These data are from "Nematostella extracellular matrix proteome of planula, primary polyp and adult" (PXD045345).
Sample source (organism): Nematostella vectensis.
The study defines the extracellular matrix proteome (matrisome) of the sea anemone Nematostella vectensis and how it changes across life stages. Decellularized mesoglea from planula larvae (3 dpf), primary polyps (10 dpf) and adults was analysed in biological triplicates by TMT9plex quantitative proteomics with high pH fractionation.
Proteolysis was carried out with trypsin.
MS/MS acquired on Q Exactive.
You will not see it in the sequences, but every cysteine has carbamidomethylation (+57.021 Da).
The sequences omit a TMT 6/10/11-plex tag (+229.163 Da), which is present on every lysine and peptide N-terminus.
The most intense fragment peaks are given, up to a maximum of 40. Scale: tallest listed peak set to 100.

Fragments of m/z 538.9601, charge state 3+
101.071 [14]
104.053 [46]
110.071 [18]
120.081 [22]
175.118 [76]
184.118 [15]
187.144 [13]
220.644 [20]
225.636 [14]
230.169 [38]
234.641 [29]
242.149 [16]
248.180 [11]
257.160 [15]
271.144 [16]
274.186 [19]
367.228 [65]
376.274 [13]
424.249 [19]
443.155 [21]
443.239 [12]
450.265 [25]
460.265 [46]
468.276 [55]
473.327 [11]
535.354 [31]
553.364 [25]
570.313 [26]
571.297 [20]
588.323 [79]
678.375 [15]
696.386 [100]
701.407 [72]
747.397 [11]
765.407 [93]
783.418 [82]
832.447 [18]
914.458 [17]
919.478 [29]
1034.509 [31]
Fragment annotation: 696.386 -> b4; 765.407 -> b5-H2O; 783.418 -> b5; 588.323 -> y4; 175.118 -> y1; 701.407 -> y5; 367.228 -> b1; 468.276 -> b2; 104.053 -> M immonium; 460.265 -> y3; 230.169 -> cleaved tag; 1034.509 -> y8; 234.641 -> b2 2+; 919.478 -> y7; 570.313 -> y4-H2O; 553.364 -> a3; 450.265 -> b2-H2O; 571.297 -> y4-NH3; 274.186 -> y2; 110.071 -> H immonium; 832.447 -> y6; 914.458 -> b6; 242.149 -> int(LQ); 184.118 -> b1 2+; 678.375 -> b4-H2O; 257.160 -> y2-NH3; 101.071 -> Q immonium; 225.636 -> b2-H2O 2+; 443.239 -> y3-NH3
Potential peptides:
1. HTLDSMLQWVR, probability 99%
PTMs: only the fixed ones
Monoisotopic mass: 1613.8551 Da
Matched intensity: 86%
Bonds covered: 10 of 10
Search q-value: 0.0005
Protein match: Calponin-homology (CH) domain-containing protein (NEMVEDRAFT_v1g211305, A7SF38)
Position in protein: 620-630
Protein's organism: Nematostella vectensis